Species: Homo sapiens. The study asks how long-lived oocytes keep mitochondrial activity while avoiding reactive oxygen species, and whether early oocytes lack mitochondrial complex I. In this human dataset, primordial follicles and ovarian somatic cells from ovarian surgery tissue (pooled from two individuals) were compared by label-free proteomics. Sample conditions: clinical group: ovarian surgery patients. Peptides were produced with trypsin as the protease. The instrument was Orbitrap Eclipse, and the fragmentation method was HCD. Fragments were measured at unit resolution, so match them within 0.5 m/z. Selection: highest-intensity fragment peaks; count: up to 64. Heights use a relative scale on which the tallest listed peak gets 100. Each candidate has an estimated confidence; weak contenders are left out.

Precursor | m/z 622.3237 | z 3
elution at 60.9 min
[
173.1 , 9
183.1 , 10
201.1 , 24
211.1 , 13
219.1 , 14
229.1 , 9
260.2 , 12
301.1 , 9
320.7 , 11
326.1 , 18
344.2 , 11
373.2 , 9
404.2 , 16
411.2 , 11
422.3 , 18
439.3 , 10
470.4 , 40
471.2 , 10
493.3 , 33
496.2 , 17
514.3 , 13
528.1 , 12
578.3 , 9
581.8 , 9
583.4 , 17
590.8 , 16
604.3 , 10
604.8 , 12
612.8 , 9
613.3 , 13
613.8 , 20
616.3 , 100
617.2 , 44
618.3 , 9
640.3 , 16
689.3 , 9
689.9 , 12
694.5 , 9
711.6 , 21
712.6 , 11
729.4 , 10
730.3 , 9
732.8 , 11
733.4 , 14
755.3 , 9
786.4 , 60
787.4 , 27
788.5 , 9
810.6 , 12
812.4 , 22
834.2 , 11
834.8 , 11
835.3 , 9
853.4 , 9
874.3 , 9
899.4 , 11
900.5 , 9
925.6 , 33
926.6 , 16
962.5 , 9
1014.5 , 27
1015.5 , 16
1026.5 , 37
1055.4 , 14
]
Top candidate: HGAGVAM[+15.9949]DGQDVQLPLLK (99%)
Modified residues: oxidation on M7
Formula: C80H133N23O26S
Calculated monoisotopic mass: 1863.9513 Da
Precursor error: -1.1 ppm
Share of listed intensity explained: 44%
Bonds covered: 12 of 17
From protein: von Willebrand factor (VWF, P04275)
Order not fixed by the main ion series: H1-V5, L17-K18
Fragment assignments:
mz,ion
260.2,y2
320.7,b7++
373.2,y3
404.2,b5-H2O
422.3,b5
470.4,y4
471.2,y4 isotope
493.3,b6
528.1,b11++
583.4,y5
613.8,y11++
616.3,parent-H2O+++
640.3,b7
689.3,b14-H2O++
694.5,y6-NH3
711.6,y6
712.6,y6 isotope
755.3,b8
810.6,y7
812.4,b9
925.6,y8
926.6,y8 isotope
1055.4,b11